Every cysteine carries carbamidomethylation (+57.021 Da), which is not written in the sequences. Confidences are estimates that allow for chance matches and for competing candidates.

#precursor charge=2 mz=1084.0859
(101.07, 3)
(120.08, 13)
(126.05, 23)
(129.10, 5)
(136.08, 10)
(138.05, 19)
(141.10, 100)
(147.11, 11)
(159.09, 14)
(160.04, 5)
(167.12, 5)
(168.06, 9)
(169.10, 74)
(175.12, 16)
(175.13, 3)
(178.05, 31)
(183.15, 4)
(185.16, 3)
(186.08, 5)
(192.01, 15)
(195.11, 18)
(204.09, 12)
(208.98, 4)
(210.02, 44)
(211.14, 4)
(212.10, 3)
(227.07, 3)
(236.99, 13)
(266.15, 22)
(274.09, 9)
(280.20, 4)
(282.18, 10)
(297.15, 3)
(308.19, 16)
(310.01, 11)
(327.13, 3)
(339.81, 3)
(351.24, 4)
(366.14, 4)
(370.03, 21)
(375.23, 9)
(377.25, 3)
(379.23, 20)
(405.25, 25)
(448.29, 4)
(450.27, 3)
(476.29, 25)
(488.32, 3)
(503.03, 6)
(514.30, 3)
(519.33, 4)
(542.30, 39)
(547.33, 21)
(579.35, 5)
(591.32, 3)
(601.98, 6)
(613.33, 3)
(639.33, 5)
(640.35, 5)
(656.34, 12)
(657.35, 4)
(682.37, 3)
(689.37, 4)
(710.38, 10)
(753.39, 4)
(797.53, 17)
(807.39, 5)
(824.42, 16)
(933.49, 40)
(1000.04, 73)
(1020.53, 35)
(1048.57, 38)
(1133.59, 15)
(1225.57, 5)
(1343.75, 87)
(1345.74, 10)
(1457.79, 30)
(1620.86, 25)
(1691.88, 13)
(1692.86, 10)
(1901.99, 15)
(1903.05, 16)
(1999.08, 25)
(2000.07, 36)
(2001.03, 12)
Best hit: APPPIAYNPLLSPFFPQAAR
Probability correct: 99%
Chemical formula: C105H155N25O25
Calculated monoisotopic mass: 2166.1626 Da
Precursor mass error: -2.5 ppm
Cleavages seen: 13 of 19
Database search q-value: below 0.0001
Assigned peaks: a2 at 141.10 | y12 at 1343.75 | b2 at 169.10 | y18++ at 1000.04 | y8 at 933.49 | y5 at 542.30 | y19++ at 1048.57 | y18 isotope at 2000.07 | y9 at 1020.53 | y13 at 1457.79 | int PPPI at 405.25 | y14 at 1620.86 | y18 at 1999.08 | b5 at 476.29 | b3 at 266.15 | b6 at 547.33 | int PPIA at 379.23 | int PP at 195.11 | int PPI at 308.19 | y1 at 175.12 | b8 at 824.42 | y17 at 1901.99 | y10 at 1133.59 | imm. F at 120.08 | y15 at 1691.88 | int PPIAYN at 656.34 | b7 at 710.38 | imm. Y at 136.08 | int PIA at 282.18 | int PP-CO at 167.12 | b8-NH3 at 807.39 | y6 at 689.37 | int PI at 211.14 | int PI-CO at 183.15 | a6 at 519.33 | a5 at 448.29 | int NP at 212.10 | imm. Q at 101.07 | int PQA at 297.15

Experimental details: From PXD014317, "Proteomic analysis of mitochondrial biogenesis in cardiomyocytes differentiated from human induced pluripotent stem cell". Organisms in this study: Homo sapiens and Mus musculus. Conditions of this sample: material: iPSC-derived cardiomyocytes; time: day 105 of differentiation; extract: mitochondria-enriched protein extract. The peptides result from digestion with trypsin. The measurements were made on Q Exactive.